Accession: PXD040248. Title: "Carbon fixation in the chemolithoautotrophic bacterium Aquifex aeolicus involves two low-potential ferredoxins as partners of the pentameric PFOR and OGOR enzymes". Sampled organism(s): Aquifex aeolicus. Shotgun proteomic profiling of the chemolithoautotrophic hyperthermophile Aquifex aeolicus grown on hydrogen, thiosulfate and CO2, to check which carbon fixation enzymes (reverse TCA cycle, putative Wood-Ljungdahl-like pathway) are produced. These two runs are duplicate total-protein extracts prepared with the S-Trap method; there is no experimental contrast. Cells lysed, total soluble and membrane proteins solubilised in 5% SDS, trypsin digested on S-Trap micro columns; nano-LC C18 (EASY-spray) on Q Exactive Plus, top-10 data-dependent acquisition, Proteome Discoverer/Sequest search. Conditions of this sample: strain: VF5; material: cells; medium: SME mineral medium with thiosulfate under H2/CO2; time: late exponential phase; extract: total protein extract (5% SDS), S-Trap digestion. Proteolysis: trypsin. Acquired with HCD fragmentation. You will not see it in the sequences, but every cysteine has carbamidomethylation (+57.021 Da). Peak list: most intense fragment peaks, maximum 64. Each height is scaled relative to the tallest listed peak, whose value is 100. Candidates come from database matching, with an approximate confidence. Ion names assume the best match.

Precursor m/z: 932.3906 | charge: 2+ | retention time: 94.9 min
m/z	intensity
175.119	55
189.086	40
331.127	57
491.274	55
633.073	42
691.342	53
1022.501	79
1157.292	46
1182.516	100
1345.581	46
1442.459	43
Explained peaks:
691.342 y5
1022.501 y8
1182.516 y9
1345.581 y10
189.086 b2
331.127 int(TDN)
Rank 1: STTDNYCTTEFYYAK
Reliability: 90%
Modifications: only the fixed ones | Mass error: -0.1 ppm | Explained intensity: 61% | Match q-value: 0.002 | Protein match: DMSO reductase chain C (dmsC, O67278) | Protein's organism: Aquifex aeolicus | Precursor neutral mass: 1862.767 Da